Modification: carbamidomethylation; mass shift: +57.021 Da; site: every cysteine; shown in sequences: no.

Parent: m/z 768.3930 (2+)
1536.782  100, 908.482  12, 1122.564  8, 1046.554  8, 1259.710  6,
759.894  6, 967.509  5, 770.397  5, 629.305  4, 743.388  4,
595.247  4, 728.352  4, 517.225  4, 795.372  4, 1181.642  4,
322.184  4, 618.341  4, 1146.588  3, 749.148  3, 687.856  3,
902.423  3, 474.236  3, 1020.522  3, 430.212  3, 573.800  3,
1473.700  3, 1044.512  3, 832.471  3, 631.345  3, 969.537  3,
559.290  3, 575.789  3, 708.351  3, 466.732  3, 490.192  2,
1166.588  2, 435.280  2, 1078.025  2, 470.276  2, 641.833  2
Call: M(ox)LNDVDTIADLTAK
Probability correct: 60%
Other contenders: something unlisted (40%)
Precursor neutral mass: 1534.771 Da
Peak annotations:
490.192 → b4
618.341 → y6
832.471 → y8
1046.554 → y10

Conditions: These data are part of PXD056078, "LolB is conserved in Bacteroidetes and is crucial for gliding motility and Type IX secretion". Organism of origin: Flavobacterium johnsoniae. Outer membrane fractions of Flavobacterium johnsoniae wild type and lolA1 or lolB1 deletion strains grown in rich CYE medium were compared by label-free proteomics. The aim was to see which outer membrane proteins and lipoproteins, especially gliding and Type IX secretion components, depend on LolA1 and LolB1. Protease: trypsin. Spectrometer: timsTOF Pro.